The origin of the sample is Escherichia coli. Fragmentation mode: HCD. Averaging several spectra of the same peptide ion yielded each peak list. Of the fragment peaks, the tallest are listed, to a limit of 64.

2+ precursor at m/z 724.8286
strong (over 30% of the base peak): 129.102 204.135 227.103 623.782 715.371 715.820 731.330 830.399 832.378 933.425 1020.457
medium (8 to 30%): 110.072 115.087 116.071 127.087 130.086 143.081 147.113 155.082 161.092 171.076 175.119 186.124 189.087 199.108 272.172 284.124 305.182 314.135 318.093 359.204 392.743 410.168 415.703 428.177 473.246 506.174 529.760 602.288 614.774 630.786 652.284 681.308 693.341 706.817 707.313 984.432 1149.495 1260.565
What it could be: {"STSDDIHN(deam)TTATGK": "99%"}
Modified residues: deamidation on N8
Molecular formula: C57H93N17O27
Monoisotopic mass: 1447.6427 Da
Explained intensity: 38%
Bonds covered: 9 of 13
Protein match: Catalase-peroxidase (katG, P13029)
Location: 2-15
Matched peaks: 110.07 = H immonium; 129.10 = y1-H2O; 130.09 = y1-NH3; 147.11 = y1; 161.09 = a2; 171.08 = b2-H2O; 186.12 = y2-H2O; 189.09 = b2; 204.14 = y2; 305.18 = y3; 318.09 = int(SDD); 415.70 = y8²⁺; 506.17 = b5; 529.76 = y10²⁺; 630.79 = y12²⁺; 681.31 = y13²⁺; 693.34 = y7; 715.82 = p-H2O²⁺; 830.40 = y8; 1260.57 = y12